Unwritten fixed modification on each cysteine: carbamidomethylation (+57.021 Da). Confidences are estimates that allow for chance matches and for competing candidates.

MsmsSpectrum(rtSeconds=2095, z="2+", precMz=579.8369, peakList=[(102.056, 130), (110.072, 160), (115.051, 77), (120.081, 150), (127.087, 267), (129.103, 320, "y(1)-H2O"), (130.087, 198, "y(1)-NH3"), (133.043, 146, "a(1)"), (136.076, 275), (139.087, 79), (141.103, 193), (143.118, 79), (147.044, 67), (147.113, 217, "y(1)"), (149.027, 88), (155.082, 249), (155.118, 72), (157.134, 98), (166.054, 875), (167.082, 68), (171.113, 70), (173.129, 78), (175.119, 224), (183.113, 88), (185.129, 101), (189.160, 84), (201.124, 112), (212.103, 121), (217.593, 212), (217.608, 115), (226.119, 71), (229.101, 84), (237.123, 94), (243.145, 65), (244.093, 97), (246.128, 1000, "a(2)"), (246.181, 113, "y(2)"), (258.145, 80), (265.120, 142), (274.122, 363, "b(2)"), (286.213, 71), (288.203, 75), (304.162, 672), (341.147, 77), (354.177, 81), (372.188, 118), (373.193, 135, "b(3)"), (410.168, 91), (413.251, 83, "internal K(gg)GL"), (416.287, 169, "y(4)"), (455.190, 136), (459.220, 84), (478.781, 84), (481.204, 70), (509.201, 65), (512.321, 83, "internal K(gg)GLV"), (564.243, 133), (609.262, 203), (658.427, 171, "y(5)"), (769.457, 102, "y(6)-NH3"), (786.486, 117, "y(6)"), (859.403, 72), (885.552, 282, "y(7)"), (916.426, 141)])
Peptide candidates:
- CLVQK(gg)GLVK: 99%
Elemental formula: C50H91N15O14S; Mass error: +0.2 ppm; Share of listed intensity explained: 34%; Bond coverage: 6 of 8; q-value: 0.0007; Source protein: Isoform B2 of Smoothelin (SMTN, P53814-5); Residues: 903-911; Measured neutral mass: 1157.659 Da

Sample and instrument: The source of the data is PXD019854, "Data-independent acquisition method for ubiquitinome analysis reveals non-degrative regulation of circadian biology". The sample comes from Homo sapiens. Sample conditions: strain: U2OS; material: cells; treatment: MG132 (proteasome inhibitor); dose: 10 µM; time: 4 h; medium: DMEM with 10% fetal bovine serum; extract: diGly (K-ε-GG) antibody enrichment; fraction: pool P2. Protein cleavage by trypsin. Instrument = Q Exactive; fragmentation = HCD.